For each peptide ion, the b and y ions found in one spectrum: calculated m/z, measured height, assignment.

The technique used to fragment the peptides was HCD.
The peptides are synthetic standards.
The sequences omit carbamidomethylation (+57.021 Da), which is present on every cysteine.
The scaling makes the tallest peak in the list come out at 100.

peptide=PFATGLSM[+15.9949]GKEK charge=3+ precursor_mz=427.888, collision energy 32
147.113(100) [y1]
245.128(28) [b2]
316.166(27) [b3]
348.173(30) [y6^2]
433.226(25) [y8^2]
461.272(44) [y4]
474.235(37) [b5]
483.750(26) [y9^2]
519.268(38) [y10^2]
587.319(23) [b6]
592.803(24) [y11^2]
608.307(16) [y5]
695.339(49) [y6]
865.445(17) [y8]

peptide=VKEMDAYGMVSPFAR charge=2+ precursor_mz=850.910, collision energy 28
175.119(10) [y1]
228.171(33) [b2]
357.213(36) [b3]
393.224(3) [y3]
488.254(11) [b4]
490.277(27) [y4]
577.309(47) [y5]
603.281(26) [b5]
674.318(18) [b6]
676.378(28) [y6]
801.376(45) [y14^2]
807.418(24) [y7]
837.381(26) [b7]
864.440(100) [y8]
894.403(6) [b8]
1025.443(7) [b9]
1027.503(64) [y9]
1098.540(59) [y10]
1124.511(10) [b10]
1211.543(8) [b11]
1213.567(39) [y11]
1344.608(46) [y12]
1455.665(5) [b13]
1473.650(70) [y13]
1526.702(4) [b14]

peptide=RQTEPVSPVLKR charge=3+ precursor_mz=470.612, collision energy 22
175.119(4) [y1]
208.653(1) [y3^2]
258.132(6) [b4^2]
258.187(1) [y4^2]
285.167(2) [b2]
303.214(4) [y2]
306.659(51) [b5^2]
306.713(100) [y5^2]
350.229(89) [y6^2]
356.193(19) [b6^2]
386.215(5) [b3]
399.709(48) [b7^2]
416.298(11) [y3]
448.235(2) [b8^2]
448.290(31) [y8^2]
497.769(2) [b9^2]
515.257(68) [b4]
515.366(8) [y4]
554.311(2) [b10^2]
612.310(13) [b5]
612.419(74) [y5]
618.359(1) [b11^2]
627.364(1) [y11^2]
699.451(50) [y6]
711.378(44) [b6]
798.410(26) [b7]
895.572(3) [y8]
994.532(1) [b9]

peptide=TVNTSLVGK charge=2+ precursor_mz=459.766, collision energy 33
147.113(8) [y1]
201.123(46) [b2]
204.134(39) [y2]
303.203(45) [y3]
315.166(5) [b3]
416.214(22) [b4]
416.287(14) [y4]
503.319(21) [y5]
604.366(22) [y6]
718.409(100) [y7]
817.478(5) [y8]

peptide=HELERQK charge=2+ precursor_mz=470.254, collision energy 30
147.113(72) [y1]
267.109(70) [b2]
397.201(9) [b6^2]
401.725(7) [y6^2]
560.315(12) [y4]
673.399(100) [y5]
802.442(83) [y6]

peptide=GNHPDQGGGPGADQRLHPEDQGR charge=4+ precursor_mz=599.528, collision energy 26
309.131(28) [b3]
351.164(56) [y6^2]
360.199(8) [y3]
412.546(15) [y10^3]
475.226(3) [y4]
521.210(4) [b5]
525.926(52) [y14^3]
544.933(20) [y15^3]
563.940(7) [y16^3]
565.596(9) [b17^3]
582.947(6) [y17^3]
604.269(5) [y5]
618.316(7) [y10^2]
675.829(10) [y11^2]
679.304(7) [b20^3]
696.326(100) [y20^3]
701.321(14) [y6]
711.348(5) [y12^2]
739.858(17) [y13^2]
742.013(6) [y21^3]
763.312(8) [b8]
779.361(4) [b16^2]
788.385(18) [y14^2]
816.896(4) [y15^2]
820.333(17) [b9]
845.406(4) [y16^2]
847.891(28) [b17^2]
1160.472(5) [b13]

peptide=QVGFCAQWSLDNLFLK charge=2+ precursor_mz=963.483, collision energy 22
147.113(23) [y1]
228.134(29) [b2]
260.197(26) [y2]
285.156(7) [b3]
407.265(41) [y3]
432.224(29) [b4]
520.349(8) [y4]
592.255(8) [b5]
634.392(23) [y5]
663.292(22) [b6]
747.874(20) [y12^2]
749.419(32) [y6]
791.350(23) [b7]
849.919(39) [y14^2]
862.503(24) [y7]
899.453(9) [y15^2]
949.535(100) [y8]
977.430(20) [b8]
1064.462(4) [b9]
1135.615(85) [y9]
1177.546(4) [b10]
1263.673(29) [y10]
1292.573(8) [b11]
1334.710(28) [y11]
1494.741(20) [y12]
1519.700(3) [b13]
1698.831(11) [y14]

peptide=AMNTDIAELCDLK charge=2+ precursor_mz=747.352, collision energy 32
147.113(12) [y1]
203.085(33) [b2]
260.197(22) [y2]
317.128(16) [b3]
375.224(14) [y3]
418.175(7) [b4]
533.202(14) [b5]
535.254(40) [y4]
646.286(3) [b6]
648.339(40) [y5]
717.324(1) [b7]
777.381(37) [y6]
846.366(1) [b8]
848.418(100) [y7]
961.502(41) [y8]
1076.529(39) [y9]
1177.577(24) [y10]
1291.620(23) [y11]

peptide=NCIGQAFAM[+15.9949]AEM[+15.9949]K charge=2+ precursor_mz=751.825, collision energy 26
147.113(3) [y1]
275.081(87) [b2]
294.148(8) [y2]
388.165(45) [b3]
423.191(5) [y3]
445.186(10) [b4]
494.228(13) [y4]
529.736(1) [y9^2]
558.247(2) [y10^2]
573.245(7) [b5]
614.789(8) [y11^2]
641.263(12) [y5]
644.282(11) [b6]
694.804(13) [y12^2]
712.300(28) [y6]
791.350(4) [b7]
859.369(36) [y7]
862.388(2) [b8]
930.406(39) [y8]
1009.423(3) [b9]
1058.464(16) [y9]
1080.460(2) [b10]
1115.486(100) [y10]
1209.503(2) [b11]
1228.570(36) [y11]
1356.538(2) [b12]

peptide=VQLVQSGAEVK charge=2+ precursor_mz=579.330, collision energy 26
147.113(6) [y1]
228.134(100) [b2]
246.181(6) [y2]
341.218(46) [b3]
359.690(1) [y7^2]
375.224(3) [y3]
409.224(2) [y8^2]
440.287(9) [b4]
446.261(2) [y4]
465.766(2) [y9^2]
503.282(8) [y5]
529.796(11) [y10^2]
568.345(2) [b5]
590.314(23) [y6]
718.373(40) [y7]
783.436(1) [b8]
817.441(46) [y8]
912.479(2) [b9]
930.525(91) [y9]
1058.584(2) [y10]

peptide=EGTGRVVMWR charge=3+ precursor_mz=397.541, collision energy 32
175.119(45) [y1]
187.071(1) [b2]
361.198(46) [y2]
423.742(7) [y6^2]
452.253(59) [y7^2]
492.239(100) [y3]
501.242(1) [b5]
502.777(26) [y8^2]
531.287(25) [y9^2]
591.307(26) [y4]
690.376(8) [y5]

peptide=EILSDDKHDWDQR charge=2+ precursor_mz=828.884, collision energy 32
175.119(9) [y1]
243.134(29) [b2]
303.178(100) [y2]
356.218(5) [b3]
418.204(4) [y3]
428.688(5) [y6^2]
492.736(8) [y7^2]
527.246(3) [b9^2]
550.249(8) [y8^2]
604.284(26) [y4]
607.763(5) [y9^2]
651.279(17) [y10^2]
673.304(1) [b6]
707.821(28) [y11^2]
719.311(22) [y5]
764.363(5) [y12^2]
801.399(1) [b7]
856.370(35) [y6]
984.465(16) [y7]
1053.485(5) [b9]
1099.492(11) [y8]
1214.518(8) [y9]
1239.564(2) [b10]
1301.551(23) [y10]
1354.591(11) [b11]
1414.635(11) [y11]
1482.650(1) [b12]